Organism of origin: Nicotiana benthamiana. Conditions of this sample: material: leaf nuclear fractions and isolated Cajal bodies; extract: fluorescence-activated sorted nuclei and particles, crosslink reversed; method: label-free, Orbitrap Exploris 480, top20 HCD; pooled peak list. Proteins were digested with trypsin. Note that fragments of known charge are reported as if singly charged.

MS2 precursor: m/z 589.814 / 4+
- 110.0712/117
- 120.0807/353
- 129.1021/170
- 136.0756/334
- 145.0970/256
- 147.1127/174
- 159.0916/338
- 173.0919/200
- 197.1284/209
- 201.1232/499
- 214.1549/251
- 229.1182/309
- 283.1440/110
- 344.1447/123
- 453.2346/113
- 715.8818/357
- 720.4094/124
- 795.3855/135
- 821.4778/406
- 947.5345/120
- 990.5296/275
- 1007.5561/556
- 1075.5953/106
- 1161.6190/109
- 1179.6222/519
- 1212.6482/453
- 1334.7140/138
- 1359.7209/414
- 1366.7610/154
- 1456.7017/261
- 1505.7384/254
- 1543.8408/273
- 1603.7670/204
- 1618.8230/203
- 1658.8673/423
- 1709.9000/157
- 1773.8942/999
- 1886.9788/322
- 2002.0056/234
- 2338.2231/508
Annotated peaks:
mz,ion
110.07,H immonium
120.08,F immonium
129.10,y1-H2O
147.11,y1
201.12,int LD-CO
214.15,a2
229.12,int LD
344.14,int DLD
453.23,b4-NH3
715.88,y13²⁺
720.41,y6
795.39,b7-H2O
947.53,y9
1075.60,y10
1212.65,y11
1359.72,y12
1366.76,y13-CH4SO
1505.74,b14-H2O
1543.84,y14
1618.82,b15-H2O
1658.87,y15
1709.90,y16-CH4SO
1773.89,y16
1886.98,y17
2002.01,y18
Suggested sequence: QLLDLDDLAFHQGGLLM[Oxidation]ANKK 99%
PTMs: oxidation on M17
Formula: C104H170N28O32S
Theoretical neutral mass: 2355.2257 Da
Explained intensity: 61%
Bond coverage: 12 of 20
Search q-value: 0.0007
Neutral mass: 2355.227 Da
Residues whose order the peaks leave open: Q1-L3, G13-L15, L16-K20